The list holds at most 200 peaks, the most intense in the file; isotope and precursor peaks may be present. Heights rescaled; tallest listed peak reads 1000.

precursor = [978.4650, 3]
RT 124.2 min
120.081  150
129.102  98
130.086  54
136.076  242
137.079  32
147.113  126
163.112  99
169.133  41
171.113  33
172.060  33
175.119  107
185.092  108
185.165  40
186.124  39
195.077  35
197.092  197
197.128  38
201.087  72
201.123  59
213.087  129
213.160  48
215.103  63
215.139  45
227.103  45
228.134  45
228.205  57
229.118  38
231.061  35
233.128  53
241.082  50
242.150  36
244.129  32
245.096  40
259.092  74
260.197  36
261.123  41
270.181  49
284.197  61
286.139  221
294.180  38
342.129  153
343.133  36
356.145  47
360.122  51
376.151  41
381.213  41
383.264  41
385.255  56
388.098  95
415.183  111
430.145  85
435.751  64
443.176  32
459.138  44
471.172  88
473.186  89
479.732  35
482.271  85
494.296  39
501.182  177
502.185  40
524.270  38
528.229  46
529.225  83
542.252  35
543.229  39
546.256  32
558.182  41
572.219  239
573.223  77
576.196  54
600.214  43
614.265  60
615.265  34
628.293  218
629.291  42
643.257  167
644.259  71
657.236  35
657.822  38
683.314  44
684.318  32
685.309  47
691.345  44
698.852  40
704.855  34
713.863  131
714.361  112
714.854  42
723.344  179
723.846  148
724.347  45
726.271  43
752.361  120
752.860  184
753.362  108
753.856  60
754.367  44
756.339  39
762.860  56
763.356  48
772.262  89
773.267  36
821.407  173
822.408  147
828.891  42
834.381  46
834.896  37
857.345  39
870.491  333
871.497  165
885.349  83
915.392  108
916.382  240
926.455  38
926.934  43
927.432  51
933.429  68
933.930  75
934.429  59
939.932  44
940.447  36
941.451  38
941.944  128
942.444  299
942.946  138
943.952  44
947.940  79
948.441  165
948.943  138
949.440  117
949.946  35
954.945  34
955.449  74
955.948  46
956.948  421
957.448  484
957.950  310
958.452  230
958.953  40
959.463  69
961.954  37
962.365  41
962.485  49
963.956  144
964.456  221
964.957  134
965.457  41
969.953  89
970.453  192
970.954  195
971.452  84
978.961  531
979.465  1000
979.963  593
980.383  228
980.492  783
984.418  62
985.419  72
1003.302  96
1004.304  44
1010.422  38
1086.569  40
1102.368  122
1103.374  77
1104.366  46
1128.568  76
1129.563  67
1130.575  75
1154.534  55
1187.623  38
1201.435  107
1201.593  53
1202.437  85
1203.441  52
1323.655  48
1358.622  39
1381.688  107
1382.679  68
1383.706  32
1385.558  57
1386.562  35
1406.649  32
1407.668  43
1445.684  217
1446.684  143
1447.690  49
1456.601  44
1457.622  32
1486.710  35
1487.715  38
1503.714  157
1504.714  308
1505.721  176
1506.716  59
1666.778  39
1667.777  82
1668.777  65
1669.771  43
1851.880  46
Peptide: DPEEQ(deam)GDIVVALYPYDGIHPDDLSFK
ID confidence: very likely, 90%
Chemical formula: C133H193N29O46 | Error: +2.6 ppm | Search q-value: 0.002 | Taxon: Homo sapiens | Observed mass: 2932.373 Da | Order not fixed by the main ion series: D1-P2, V10-A11, Y15-D16, G17-I18, P20-D22
Identified fragments: {"136.076": "imm. Y", "572.219": "a5", "752.860": "y13^2 13C", "821.407": "y7", "1503.714": "y13", "342.129": "b3", "120.081": "imm. F", "822.408": "y7 13C", "213.087": "b2", "147.113": "y1", "752.361": "y13^2", "753.362": "y13^2 13C2", "185.092": "a2", "129.102": "y1-H2O", "772.262": "b7", "471.172": "b4", "885.349": "b8", "573.223": "a5 13C", "1128.568": "y10", "1130.575": "y10 13C2", "985.419": "b9 13C", "1129.563": "y10 13C", "984.418": "b9", "1154.534": "b11", "130.086": "y1-NH3", "600.214": "b5", "381.213": "y3", "494.296": "y4", "1666.778": "y14", "294.180": "y2", "941.451": "y8-H2O 13C", "343.133": "b3 13C", "940.447": "y8-H2O", "773.267": "b7 13C", "657.236": "b6", "195.077": "b2-H2O", "479.732": "y8^2", "137.079": "imm. Y 13C", "443.176": "a4", "1406.649": "y12"}

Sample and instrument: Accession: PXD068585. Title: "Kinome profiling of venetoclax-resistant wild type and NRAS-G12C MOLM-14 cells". Sample source (organism): Homo sapiens. The study asks how acute myeloid leukemia cells become resistant to venetoclax and gilteritinib, with RAS pathway stimulation as the suspected cause. Kinome profiling by multiplexed kinase inhibitor bead enrichment compared MOLM-14 cells with wild type or G12C-mutant NRAS, either treatment-naive or venetoclax resistant. Recorded for this sample: strain: MOLM-14; material: cells; genotype: NRAS G12C; extract: multiplexed kinase inhibitor bead enrichment. Protease used: trypsin. How were the spectra acquired? On Q Exactive HF, using HCD.